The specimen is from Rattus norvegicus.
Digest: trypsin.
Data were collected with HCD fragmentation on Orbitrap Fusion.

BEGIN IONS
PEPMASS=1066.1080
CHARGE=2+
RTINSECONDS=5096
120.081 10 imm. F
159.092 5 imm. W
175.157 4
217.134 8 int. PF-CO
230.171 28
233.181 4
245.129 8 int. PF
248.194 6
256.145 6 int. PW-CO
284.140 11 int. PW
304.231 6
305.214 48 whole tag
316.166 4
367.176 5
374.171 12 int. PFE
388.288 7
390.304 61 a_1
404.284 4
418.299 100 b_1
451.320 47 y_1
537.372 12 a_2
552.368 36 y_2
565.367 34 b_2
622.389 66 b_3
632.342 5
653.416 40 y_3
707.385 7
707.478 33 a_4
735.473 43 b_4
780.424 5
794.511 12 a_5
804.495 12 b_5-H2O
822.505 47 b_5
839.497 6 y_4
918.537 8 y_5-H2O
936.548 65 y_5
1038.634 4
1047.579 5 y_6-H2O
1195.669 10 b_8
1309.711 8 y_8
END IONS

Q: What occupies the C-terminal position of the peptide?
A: Lysine, symbol K.

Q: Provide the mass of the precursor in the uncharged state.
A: Neutral mass = 2 × (m/z − 1.00728) = 2130.201 Da.

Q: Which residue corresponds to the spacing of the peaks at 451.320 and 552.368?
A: With a residue mass of 101.048, threonine (T) matches the gap of 101.048.

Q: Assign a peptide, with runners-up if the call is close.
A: [TMTpro]-LFGLSPFEPWTTK[TMTpro]
Assignment confidence: 99%

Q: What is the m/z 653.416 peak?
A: The signal at m/z 653.416 corresponds to y_3, namely the last 3 residues (TTK), charge 1+.

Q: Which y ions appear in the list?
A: y1, y2, y3, y4, y5 and y8.